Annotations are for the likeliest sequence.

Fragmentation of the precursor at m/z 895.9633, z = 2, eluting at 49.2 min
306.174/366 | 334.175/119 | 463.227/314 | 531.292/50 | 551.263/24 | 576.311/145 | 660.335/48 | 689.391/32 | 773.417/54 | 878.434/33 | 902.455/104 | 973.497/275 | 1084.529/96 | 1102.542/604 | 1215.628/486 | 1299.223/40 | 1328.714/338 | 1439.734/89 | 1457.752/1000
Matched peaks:
y4 531.292
y5 660.335
y6 773.417
y7 902.455
y8 973.497
y9 1102.542
y10 1215.628
y11 1328.714
y12 1457.752
b2 334.175
b3 463.227
b4 576.311
b5 689.391
y9-H2O 1084.529
y12-H2O 1439.734
Candidate peptides: {"(+57.02)-YIELLEAEIEELNR": "70%"}

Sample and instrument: Taxon: Arabidopsis thaliana. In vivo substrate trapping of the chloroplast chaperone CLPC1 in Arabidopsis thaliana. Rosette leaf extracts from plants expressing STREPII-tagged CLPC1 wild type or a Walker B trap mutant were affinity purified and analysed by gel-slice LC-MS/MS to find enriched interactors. Sample conditions: material: rosette leaf, StrepTactin affinity eluate. enzyme=trypsin. Measured on Q Exactive.